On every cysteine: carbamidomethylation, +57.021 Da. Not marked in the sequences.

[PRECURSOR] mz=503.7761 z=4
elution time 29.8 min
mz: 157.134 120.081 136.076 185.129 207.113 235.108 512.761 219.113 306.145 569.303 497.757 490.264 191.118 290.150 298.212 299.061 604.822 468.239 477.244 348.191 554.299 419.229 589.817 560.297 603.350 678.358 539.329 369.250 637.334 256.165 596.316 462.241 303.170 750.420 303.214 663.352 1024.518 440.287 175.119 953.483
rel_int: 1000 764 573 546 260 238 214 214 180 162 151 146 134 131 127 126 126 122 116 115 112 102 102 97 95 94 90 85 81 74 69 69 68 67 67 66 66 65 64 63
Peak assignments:
mz,ion
303.214,y2 +RK
596.316,y9++
185.129,b2 +AL
298.212,b3 +L
369.250,b4 +A
603.350,b6 +YA
750.420,b7 +F
157.134,a2
191.118,int. AF-CO
207.113,int. AY-CO
219.113,int. AF
235.108,int. AY
256.165,int. ALA
290.150,int. AFA
306.145,int. AYA
348.191,int. LAY
419.229,int. LAYA
120.081,imm F
136.076,imm Y
Suggested sequence: ALLAYAFALAGNQDK(+162.05)RK [0.35]

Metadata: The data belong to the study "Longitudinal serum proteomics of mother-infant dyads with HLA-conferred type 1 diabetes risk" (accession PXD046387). Sample origin: Homo sapiens. Recorded for this sample: material: serum; clinical group: HLA-conferred type 1 diabetes risk. Digestion of the proteins employed trypsin. Precursors were fragmented using HCD; instrument: Q Exactive HF.